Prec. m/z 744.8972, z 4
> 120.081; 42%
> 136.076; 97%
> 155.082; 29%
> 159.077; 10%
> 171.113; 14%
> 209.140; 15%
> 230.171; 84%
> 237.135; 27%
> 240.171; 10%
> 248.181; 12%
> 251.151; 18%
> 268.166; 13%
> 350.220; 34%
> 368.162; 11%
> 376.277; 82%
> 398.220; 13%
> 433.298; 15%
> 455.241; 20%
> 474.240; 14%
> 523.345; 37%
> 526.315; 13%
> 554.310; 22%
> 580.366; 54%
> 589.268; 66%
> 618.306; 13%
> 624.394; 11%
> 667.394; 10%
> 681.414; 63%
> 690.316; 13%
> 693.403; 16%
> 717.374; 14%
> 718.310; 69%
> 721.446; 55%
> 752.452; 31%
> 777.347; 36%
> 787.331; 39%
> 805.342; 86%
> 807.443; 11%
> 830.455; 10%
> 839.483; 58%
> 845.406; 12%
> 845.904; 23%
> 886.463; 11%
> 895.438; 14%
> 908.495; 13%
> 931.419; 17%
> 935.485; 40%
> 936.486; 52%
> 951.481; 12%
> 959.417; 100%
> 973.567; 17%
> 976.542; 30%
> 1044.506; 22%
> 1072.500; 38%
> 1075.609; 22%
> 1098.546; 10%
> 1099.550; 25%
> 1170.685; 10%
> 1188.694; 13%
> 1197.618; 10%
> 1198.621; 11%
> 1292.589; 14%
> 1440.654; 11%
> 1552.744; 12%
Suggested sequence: [TMT6plex]-EDDESPGLYGFLHVIVHSATGFK[TMT6plex]
Confidence in the match: 0.99
Modified residues: a TMT 6/10/11-plex tag on the N-terminus and a TMT 6/10/11-plex tag on K23
Protein match: Breakpoint cluster region protein (Bcr, Q6PAJ1)
Protein positions: 901-923
Protein's organism: Mus musculus
Precursor neutral mass: 2975.560 Da
Explained peaks: 120.081 is imm. F, 136.076 is imm. Y, 155.082 is internal-PG, 159.077 is internal-SA, 171.113 is internal-GL, 209.140 is internal-HV-28, 230.171 is cleaved tag, 237.135 is internal-HV, 251.151 is internal-LH, 268.166 is internal-PGL, 350.220 is internal-LHV, 368.162 is internal-YGF, 376.277 is y1, 398.220 is internal-FLH, 455.241 is internal-GFLH, 474.240 is b2, 523.345 is y2, 580.366 is y3, 589.268 is b3, 681.414 is y4, 690.316 is a4, 718.310 is b4, 752.452 is y5, 777.347 is a5, 787.331 is b5-18, 805.342 is b5, 839.483 is y6, 845.406 is b13^2+, 845.904 is b13^2+ isotope, 931.419 is a7, 951.481 is b15^2+, 959.417 is b7, 976.542 is y7, 1044.506 is a8, 1072.500 is b8, 1075.609 is y8, 1170.685 is y9-18, 1188.694 is y9, 1292.589 is b10, 1552.744 is b12
Looks chimeric with: [TMT6plex]-WLYNEYVAELPTFK[TMT6plex] (3+, m/z 744.41): 624.394 is y3, 721.446 is y4, 935.485 is b5, 1098.546 is b6, 1197.618 is b7

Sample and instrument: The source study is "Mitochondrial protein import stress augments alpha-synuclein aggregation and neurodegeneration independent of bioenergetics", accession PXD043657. The sample under study is from Mus musculus. The sample: material: spinal cord, Triton X-100 insoluble fraction; extract: 0.5% Triton X-100 insoluble fraction. Enzymatic digestion was performed using trypsin. The instrument was Orbitrap Fusion Lumos.